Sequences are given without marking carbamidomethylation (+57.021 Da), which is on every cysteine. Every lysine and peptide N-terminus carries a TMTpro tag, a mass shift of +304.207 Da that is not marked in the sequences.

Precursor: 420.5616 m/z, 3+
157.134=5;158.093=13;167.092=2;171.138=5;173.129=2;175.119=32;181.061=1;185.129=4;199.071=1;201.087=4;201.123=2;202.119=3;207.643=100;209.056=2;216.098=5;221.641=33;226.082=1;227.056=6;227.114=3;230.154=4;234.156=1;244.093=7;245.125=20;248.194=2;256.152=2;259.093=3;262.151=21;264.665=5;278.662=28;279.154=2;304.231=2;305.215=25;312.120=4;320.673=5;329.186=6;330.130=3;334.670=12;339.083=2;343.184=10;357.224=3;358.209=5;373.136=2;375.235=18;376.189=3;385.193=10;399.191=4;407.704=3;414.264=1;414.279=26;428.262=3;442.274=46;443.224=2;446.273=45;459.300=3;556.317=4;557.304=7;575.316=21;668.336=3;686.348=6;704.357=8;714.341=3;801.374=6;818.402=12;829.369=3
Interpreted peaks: 442.274 -> b1; 446.273 -> y4; 221.641 -> b1²⁺; 175.119 -> y1; 278.662 -> b2²⁺; 414.279 -> a1; 305.215 -> whole tag; 262.151 -> y2; 575.316 -> y5; 245.125 -> y2-NH3; 375.235 -> y3; 158.093 -> y1-NH3; 334.670 -> b3-NH3²⁺; 818.402 -> y7; 343.184 -> b3²⁺; 704.357 -> y6; 557.304 -> y5-H2O; 244.093 -> int. NE; 686.348 -> y6-H2O; 801.374 -> y7-NH3; 216.098 -> int. NE-CO; 157.134 -> int. AL-CO; 358.209 -> y3-NH3; 185.129 -> int. AL; 312.120 -> int. EEA-H2O; 201.087 -> int. EA; 556.317 -> b2; 399.191 -> b4-NH3²⁺; 428.262 -> y4-H2O; 259.093 -> int. EE; 357.224 -> y3-H2O; 407.704 -> b4²⁺; 668.336 -> b3-NH3; 330.130 -> int. EEA; 279.154 -> y5-H2O²⁺; 373.136 -> int. NEE; 443.224 -> b5²⁺; 201.123 -> int. LS; 173.129 -> int. LS-CO; 226.082 -> int. NE-H2O
Possible peptides:
#1 HNEEALSR | 99%
Elemental formula: C46[13C]7H87N15[15N]2O18; Bonds covered: 7 of 7; Protein: Early endosome antigen 1 (Eea1, A0A8I6AIN6); Protein positions: 472-479; Protein's organism: Rattus norvegicus; Measured neutral mass: 1258.663 Da; Stretches of unproven order: none

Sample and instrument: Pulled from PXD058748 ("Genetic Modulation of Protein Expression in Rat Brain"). Species: Rattus norvegicus. Sample details: material: whole brain. Proteolytic enzyme: trypsin. Fragmentation: HCD; instrument: Orbitrap Fusion.